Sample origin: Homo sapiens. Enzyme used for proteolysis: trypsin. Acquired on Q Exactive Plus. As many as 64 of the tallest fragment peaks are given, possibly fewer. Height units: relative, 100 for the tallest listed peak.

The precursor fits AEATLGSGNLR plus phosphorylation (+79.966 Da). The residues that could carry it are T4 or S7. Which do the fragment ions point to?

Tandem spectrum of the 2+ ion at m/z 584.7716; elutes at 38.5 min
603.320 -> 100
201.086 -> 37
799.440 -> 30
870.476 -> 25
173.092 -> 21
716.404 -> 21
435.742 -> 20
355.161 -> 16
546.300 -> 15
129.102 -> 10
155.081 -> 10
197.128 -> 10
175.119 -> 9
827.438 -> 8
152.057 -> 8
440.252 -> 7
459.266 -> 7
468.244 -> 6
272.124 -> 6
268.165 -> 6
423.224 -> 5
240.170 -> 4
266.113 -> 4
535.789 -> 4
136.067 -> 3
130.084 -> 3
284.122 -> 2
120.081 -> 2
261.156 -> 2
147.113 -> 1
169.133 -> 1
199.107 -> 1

Ion evidence (y5 at 546.300, y6 at 603.320 and y7 at 716.404) fits T4, not S7. The position is T4, as in AEAT[Phospho]LGSGNLR.

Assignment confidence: 99%
Assigned peaks: 173.092 [a2], 175.119 [y1], 201.086 [b2], 272.124 [b3], 355.161 [b4-H3PO4], 435.742 [y9-H3PO4^2+], 459.266 [y4], 468.244 [b5-H3PO4], 546.300 [y5], 603.320 [y6], 716.404 [y7], 799.440 [y8-H3PO4], 870.476 [y9-H3PO4]